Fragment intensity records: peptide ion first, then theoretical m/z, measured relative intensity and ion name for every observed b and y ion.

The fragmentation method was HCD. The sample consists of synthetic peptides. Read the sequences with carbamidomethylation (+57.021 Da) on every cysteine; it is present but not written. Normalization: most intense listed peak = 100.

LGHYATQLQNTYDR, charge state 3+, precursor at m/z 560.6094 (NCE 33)
171.113	1	b2
175.119	30	y1
277.632	1	y4 2+
290.146	11	y2
308.172	19	b3
322.164	4	b6 2+
386.193	11	b7 2+
398.683	1	y6 2+
442.735	5	b8 2+
453.209	25	y3
471.235	11	b4
506.764	1	b9 2+
542.272	18	b5
554.257	33	y4
563.786	1	b10 2+
643.320	16	b6
668.300	100	y5
753.355	19	b13 2+
755.358	2	y12 2+
771.378	53	b7
796.358	45	y6
884.462	14	b8
909.442	15	y7
1012.521	2	b9
1209.586	1	y10

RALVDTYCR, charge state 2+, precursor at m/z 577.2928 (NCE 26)
175.119	17	y1
440.298	7	b4
555.325	93	b5
599.261	100	y4
656.373	8	b6
714.288	8	y5
813.356	6	y6
819.436	14	b7
926.440	7	y7
979.467	14	b8
997.477	17	y8

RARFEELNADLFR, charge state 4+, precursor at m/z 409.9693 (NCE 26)
161.597	1	y2 2+
175.119	18	y1
192.627	1	b3 2+
218.139	6	y3 2+
263.805	1	b6 3+
266.161	1	b4 2+
275.653	1	y4 2+
311.171	1	y5 2+
322.187	65	y2
330.682	7	b5 2+
339.514	1	b8 3+
363.193	1	b9 3+
384.247	1	b3
395.204	69	b6 2+
435.271	58	y3
451.746	56	b7 2+
508.767	100	b8 2+
544.286	28	b9 2+
550.298	28	y4
601.799	36	b10 2+
621.336	8	y5
658.341	1	b11 2+
660.358	1	b5
735.378	1	y6